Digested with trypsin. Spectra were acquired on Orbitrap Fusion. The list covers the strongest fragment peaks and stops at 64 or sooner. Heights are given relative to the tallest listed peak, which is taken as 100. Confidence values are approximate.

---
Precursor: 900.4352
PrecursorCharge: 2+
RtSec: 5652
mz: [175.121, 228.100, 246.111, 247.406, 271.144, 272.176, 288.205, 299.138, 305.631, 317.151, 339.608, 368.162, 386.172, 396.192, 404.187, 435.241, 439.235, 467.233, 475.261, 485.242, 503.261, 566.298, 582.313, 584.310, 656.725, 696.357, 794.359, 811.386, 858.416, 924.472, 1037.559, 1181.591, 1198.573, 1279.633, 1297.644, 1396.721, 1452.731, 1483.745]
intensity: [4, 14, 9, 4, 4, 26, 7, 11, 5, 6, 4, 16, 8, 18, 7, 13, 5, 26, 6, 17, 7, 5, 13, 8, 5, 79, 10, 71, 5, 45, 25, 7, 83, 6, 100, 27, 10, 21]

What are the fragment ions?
{"175.12": "y1", "272.18": "y2", "435.24": "y3", "582.31": "y4", "696.36": "y5", "811.39": "y6", "924.47": "y7", "1037.56": "y8", "1198.57": "y9", "1297.64": "y10", "1396.72": "y11", "1483.75": "y12", "246.11": "b3", "317.15": "b4", "404.19": "b5", "794.36": "y6-NH3", "228.10": "b3-H2O", "299.14": "b4-H2O", "386.17": "b5-H2O", "485.24": "b6-H2O", "584.31": "b7-H2O", "858.42": "b9-H2O"}

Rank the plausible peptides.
{"SGTASVVC(cm)LLN(deam)NFYPR": "90%", "SGTASVVC(cm)LLNN(deam)FYPR": "5%"}
The site of the modification is ambiguous.

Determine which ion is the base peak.
At m/z 1297.644 the ion is y10, which denotes the last 10 residues (VCLLNNFYPR), charge 1+.

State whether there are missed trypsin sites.
Zero.

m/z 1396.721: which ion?
What appears at m/z 1396.721 is y11, namely the last 11 residues (VVCLLNNFYPR), charge 1+.

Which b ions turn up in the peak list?
b3, b4 and b5.